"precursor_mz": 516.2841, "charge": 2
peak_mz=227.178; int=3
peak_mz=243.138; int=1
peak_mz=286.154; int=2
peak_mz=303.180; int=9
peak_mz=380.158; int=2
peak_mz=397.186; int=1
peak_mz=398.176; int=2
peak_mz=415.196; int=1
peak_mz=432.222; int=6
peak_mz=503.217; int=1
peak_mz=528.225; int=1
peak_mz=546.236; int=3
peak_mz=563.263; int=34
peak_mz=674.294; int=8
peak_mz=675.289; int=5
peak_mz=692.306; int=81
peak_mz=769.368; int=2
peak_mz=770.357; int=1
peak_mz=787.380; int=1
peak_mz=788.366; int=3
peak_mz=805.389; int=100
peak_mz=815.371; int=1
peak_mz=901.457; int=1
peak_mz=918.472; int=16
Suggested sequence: LLIEMEQR
How sure: confident, 99%
Chemical formula: C44H78N12O14S | Monoisotopic mass: 1030.5481 Da | Cleavages seen: 6 of 7 | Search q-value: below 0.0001 | Protein: Creatine kinase B-type (CKB, P12277) | Location: 359-366 | Protein's organism: Homo sapiens
Peaks accounted for:
805.389: y6
692.306: y5
563.263: y4
918.472: y7
303.180: y2
674.294: y5-H2O
432.222: y3
788.366: y6-NH3
546.236: y4-NH3
227.178: b2
286.154: y2-NH3
415.196: y3-NH3
503.217: internal IEME
787.380: y6-H2O

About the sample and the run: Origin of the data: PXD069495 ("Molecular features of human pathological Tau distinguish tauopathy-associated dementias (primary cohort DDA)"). The specimen is from Homo sapiens. Sample conditions: material: cerebral cortex; clinical group: chronic traumatic encephalopathy; extract: sarkosyl-insoluble fraction. Protein digestion was performed with trypsin. Spectra were acquired on timsTOF Pro.